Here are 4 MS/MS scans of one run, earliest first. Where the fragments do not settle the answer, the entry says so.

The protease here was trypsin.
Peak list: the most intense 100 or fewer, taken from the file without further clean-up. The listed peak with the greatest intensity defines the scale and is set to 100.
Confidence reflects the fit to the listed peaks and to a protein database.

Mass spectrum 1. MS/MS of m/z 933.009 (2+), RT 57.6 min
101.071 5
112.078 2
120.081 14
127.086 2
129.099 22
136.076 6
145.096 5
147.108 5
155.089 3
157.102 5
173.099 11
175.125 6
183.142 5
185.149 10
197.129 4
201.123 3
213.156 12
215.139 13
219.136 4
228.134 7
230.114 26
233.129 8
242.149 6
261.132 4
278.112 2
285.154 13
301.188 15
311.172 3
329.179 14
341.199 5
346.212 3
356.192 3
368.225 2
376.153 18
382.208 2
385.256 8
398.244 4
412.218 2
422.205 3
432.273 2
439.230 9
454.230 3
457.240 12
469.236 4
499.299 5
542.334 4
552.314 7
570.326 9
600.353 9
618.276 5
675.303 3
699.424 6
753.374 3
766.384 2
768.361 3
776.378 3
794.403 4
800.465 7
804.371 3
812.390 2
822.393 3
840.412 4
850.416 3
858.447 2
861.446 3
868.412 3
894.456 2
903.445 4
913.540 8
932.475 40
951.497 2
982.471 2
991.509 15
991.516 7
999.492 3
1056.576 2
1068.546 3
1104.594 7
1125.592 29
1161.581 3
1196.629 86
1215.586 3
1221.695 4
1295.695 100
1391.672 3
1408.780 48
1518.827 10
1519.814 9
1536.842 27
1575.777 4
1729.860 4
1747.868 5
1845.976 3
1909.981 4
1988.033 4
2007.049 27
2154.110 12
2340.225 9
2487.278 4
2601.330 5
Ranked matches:
- TAGVQIVAD(-18.01)DLTVTNPLR, probability 45%
- TAGVQIVADD(-18.01)LTVTNPLR, probability 45%
Peak annotations (top candidate):
1295.695 y12
1196.629 y11
1408.780 y13
1125.592 y10
1536.842 y14
230.114 b3
301.188 a4
329.179 b4
215.139 LT internal
285.154 GVQ internal
457.240 b5
1518.827 y14-H2O
439.230 b5-H2O
570.326 b6
600.353 y5
385.256 y3
913.540 y8
228.134 VQ internal
552.314 b6-H2O
800.465 y7
242.149 QI internal
101.071 immonium Q
499.299 y4
145.096 a2
542.334 a6
197.129 LT-H2O internal
201.123 TV internal
311.172 b4-H2O
356.192 AGVQ internal
412.218 VTNP internal

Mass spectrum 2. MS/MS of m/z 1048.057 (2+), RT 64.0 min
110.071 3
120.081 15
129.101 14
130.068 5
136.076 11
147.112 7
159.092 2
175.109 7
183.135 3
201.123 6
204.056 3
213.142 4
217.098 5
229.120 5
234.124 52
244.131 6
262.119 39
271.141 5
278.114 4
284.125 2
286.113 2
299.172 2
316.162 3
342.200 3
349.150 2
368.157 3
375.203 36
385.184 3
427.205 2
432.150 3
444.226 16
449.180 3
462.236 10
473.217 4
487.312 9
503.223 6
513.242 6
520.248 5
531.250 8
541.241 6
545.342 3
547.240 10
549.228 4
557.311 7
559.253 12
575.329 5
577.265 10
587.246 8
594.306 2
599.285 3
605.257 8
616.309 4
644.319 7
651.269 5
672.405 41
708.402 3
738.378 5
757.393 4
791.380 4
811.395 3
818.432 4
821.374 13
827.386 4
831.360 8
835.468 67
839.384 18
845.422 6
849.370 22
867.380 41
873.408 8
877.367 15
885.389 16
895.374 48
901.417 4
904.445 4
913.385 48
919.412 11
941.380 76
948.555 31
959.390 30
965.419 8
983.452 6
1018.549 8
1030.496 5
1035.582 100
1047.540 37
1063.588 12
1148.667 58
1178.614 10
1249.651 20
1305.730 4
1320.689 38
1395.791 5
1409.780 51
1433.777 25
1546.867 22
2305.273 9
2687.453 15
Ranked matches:
- YNNGVIIAADNLGAYGSLLR picked at isotope +1, probability 60%
- YNN(+0.98)GVIIAADNLGAYGSLLR, probability 30%
Peak annotations (top candidate):
1320.689 y13
1433.777 y14
1546.867 y15
1249.651 y12
1063.588 y10
136.076 immonium Y
1178.614 y11
757.393 b7-NH3
278.114 b2
708.402 y6
449.180 b4
545.342 y5
432.150 b4-NH3

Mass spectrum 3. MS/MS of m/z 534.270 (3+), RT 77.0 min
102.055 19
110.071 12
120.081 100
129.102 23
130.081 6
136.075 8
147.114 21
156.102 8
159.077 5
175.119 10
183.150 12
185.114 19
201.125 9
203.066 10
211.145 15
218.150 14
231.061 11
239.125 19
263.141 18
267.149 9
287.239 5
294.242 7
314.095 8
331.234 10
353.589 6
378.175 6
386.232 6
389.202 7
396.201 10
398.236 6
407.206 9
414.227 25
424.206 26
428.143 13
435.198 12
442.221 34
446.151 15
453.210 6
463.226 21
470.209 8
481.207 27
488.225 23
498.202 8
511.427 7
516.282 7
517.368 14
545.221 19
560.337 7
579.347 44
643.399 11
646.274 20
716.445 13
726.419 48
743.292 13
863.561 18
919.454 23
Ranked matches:
- DDTNVSEIFFTLAK picked at isotope +1, probability 99%
Mods: none; Explained intensity: 42%
Peak annotations:
120.081 immonium F
726.419 y6
579.347 y5
129.102 y1-H2O
147.114 y1
102.055 immonium E
545.221 b5
446.151 b4
218.150 y2
743.292 b7-H2O
428.143 b4-H2O
231.061 b2
331.234 y3
203.066 a2
201.125 y2-NH3
314.095 b3-H2O

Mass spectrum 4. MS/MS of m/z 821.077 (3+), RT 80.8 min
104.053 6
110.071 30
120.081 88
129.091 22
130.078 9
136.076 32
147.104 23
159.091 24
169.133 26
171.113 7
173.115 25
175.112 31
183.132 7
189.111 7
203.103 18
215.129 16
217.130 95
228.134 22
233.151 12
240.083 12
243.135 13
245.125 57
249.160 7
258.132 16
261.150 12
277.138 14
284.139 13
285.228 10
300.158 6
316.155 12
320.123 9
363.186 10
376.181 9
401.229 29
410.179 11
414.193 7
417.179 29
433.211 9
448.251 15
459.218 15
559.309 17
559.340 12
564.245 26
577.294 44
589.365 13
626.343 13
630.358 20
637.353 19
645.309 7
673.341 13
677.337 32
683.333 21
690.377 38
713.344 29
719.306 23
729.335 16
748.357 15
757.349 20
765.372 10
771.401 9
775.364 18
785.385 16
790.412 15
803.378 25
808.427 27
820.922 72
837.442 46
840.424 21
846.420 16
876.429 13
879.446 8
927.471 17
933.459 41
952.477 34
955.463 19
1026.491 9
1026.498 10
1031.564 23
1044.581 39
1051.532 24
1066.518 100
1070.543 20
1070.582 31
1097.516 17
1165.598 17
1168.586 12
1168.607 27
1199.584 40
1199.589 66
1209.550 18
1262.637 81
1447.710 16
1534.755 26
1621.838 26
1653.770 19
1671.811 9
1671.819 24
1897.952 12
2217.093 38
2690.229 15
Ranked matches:
- (+26.02)-FADGFLIHSGQPVNDFIETATR, probability 85%
Mods: an acetaldehyde adduct on the N-terminus; Explained intensity: 41%
Peak annotations:
1066.518 y9
217.130 a2
120.081 immonium F
1262.637 y11
245.125 b2
837.442 y7
577.294 y5
1199.584 b11
690.377 y6
2217.093 y20
952.477 y8
677.337 b6
110.071 immonium H
417.179 b4
1534.755 y14
564.245 b5
1051.532 y19++
1165.598 y10
927.471 b8
1447.710 y13
790.412 b7
448.251 y4
243.135 IE internal
410.179 HSGQ internal
1671.811 y15
320.123 DGF internal
433.211 DGFL internal